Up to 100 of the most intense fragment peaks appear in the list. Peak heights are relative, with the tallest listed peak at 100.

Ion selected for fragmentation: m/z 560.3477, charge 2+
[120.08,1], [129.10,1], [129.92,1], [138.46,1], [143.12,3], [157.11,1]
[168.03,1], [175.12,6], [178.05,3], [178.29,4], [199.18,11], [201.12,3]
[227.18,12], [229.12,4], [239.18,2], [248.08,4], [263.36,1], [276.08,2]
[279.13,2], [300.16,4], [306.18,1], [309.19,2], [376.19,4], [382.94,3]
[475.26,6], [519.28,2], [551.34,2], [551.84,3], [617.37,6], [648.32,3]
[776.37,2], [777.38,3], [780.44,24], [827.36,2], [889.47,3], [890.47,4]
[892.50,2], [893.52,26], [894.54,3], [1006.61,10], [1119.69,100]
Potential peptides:
- LLIYKISNR (confidence 0.99)
Modifications: none
Elemental formula: C52H90N14O13
Calculated mass: 1118.6812 Da
Precursor error: -0.3 ppm
Share of listed intensity explained: 74%
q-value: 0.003
Protein: Immunoglobulin kappa variable 2-24 (IGKV2-24, A0A0C4DH68)
Species: Homo sapiens
Measured neutral mass: 1118.681 Da
Assigned peaks: 175.12 is y1, 376.19 is y3, 617.37 is y5, 309.19 is y5^2, 780.44 is y6, 893.52 is y7, 1006.61 is y8, 227.18 is b2, 199.18 is a2, 551.34 is prec-18^2, 551.84 is prec-17^2, 1119.69 is prec

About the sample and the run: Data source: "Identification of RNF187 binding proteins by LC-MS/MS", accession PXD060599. The material is from Homo sapiens. Sample conditions: strain: human spermatogonial stem cell line; material: cell lysate immunoprecipitate; treatment: Flag-RNF187 bait (anti-Flag IP); genotype: overexpression of Flag-RNF187; medium: DMEM/F-12 with 10% FBS; extract: anti-Flag immunoprecipitation, in-gel tryptic digest. The protein sample was treated with trypsin for digestion. The mass spectrometer was Orbitrap Fusion Lumos. The peak lists were processed by MaxQuant, which moves fragments of known charge to their 1+ m/z.